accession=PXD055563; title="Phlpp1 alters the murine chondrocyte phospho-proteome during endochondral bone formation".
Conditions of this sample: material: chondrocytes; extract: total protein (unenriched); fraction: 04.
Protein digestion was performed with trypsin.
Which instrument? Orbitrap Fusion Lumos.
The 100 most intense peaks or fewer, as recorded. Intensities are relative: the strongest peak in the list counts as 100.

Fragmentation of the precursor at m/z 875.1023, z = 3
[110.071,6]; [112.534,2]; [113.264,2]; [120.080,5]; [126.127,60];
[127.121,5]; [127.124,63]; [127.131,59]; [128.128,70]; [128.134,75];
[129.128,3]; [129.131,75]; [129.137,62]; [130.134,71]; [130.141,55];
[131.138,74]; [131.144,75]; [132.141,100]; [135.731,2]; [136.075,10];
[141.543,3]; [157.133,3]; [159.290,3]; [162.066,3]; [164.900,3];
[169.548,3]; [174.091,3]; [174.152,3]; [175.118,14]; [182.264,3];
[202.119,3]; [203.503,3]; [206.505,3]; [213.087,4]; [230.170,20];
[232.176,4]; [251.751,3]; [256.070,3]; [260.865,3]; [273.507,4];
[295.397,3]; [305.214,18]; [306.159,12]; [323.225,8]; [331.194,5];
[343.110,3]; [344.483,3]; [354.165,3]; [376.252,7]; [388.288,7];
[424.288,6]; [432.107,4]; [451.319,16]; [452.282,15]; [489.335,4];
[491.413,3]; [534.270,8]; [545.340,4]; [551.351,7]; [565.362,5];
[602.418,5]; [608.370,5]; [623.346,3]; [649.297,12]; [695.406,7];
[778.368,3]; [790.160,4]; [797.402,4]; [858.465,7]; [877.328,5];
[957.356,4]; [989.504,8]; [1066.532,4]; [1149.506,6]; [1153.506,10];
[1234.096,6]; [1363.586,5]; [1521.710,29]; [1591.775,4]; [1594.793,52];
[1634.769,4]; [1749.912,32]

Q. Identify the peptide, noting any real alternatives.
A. {"(+304.21)-FVGSYMIPDNEDRDDNK(+304.21)": 0.99}

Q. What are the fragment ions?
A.
120.080,Imm-F
126.127,reporter ion
127.121,reporter ion
127.124,reporter ion
127.131,reporter ion
128.128,reporter ion
128.134,reporter ion
129.128,reporter ion
129.131,reporter ion
129.137,reporter ion
130.134,reporter ion
130.141,reporter ion
131.138,reporter ion
131.144,reporter ion
132.141,reporter ion
136.075,Imm-Y
305.214,cleaved tag
424.288,a1
451.319,y1
452.282,b1
551.351,b2
565.362,y2
608.370,b3
695.406,b4
858.465,b5
989.504,b6
1066.532,y6
1521.710,y10

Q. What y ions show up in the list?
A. y1, y2, y6 and y10.

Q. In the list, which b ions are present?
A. b1, b2, b3, b4, b5 and b6.

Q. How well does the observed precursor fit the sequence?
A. The calculated value is m/z 875.1033, and the resulting error is -1.2 ppm.

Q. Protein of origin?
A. Semaphorin-3E (Sema3e, P70275), residues 227 to 243.